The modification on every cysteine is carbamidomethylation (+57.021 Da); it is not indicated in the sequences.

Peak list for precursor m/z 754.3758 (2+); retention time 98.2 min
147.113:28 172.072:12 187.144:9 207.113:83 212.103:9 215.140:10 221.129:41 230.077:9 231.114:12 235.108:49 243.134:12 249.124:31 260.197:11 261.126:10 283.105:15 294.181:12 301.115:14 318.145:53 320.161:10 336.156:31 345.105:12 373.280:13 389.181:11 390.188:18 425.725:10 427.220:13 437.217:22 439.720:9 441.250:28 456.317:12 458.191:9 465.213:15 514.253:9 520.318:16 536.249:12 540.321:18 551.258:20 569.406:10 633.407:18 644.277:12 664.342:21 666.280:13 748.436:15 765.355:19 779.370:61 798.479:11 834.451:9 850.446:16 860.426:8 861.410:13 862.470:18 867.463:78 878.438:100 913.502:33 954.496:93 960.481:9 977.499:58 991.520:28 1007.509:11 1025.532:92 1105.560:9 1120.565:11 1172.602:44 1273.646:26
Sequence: SFTFASPTEVFFK - 0.99
Modified residues: none
Molecular formula: C74H102N14O20
Calculated mass: 1506.7395 Da
Share of listed intensity explained: 50%
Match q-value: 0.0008
Protein: ATP synthase F(1) complex subunit delta, mitochondrial (atp5f1d, Q6P1J5)
Measured neutral mass: 1506.737 Da
Specificity: one end was not made by the enzyme
Residues whose order the peaks leave open: S1-F2, P7-E9
Fragment matches: 147.11 y1, 207.11 a2, 221.13 int. FT-CO, 231.11 int. FT-H2O, 235.11 b2, 249.12 int. FT, 294.18 y2, 318.15 b3-H2O, 320.16 int. TFA, 336.16 b3, 425.73 y7-NH3 2+, 427.22 int. PTEV, 441.25 y3, 465.21 b4-H2O, 536.25 b5-H2O, 540.32 y4, 867.46 y7, 954.50 y8, 1025.53 y9, 1172.60 y10, 1273.65 y11

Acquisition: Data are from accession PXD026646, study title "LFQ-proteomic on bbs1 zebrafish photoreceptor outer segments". Species of origin: Danio rerio. Outer segments isolated from dissected retinae, sucrose gradient enrichment, iST kit digestion (trypsin), iRT spike-in; nanoLC C18 (M-Class) on Q Exactive HF-X, DDA top20 HCD, label-free quantification. Recorded for this sample: material: photoreceptor outer segments (retina); genotype: wild type sibling; time: adult, 5 months; extract: sucrose gradient enriched outer segments. Enzyme used for proteolysis: trypsin. These are HCD spectra.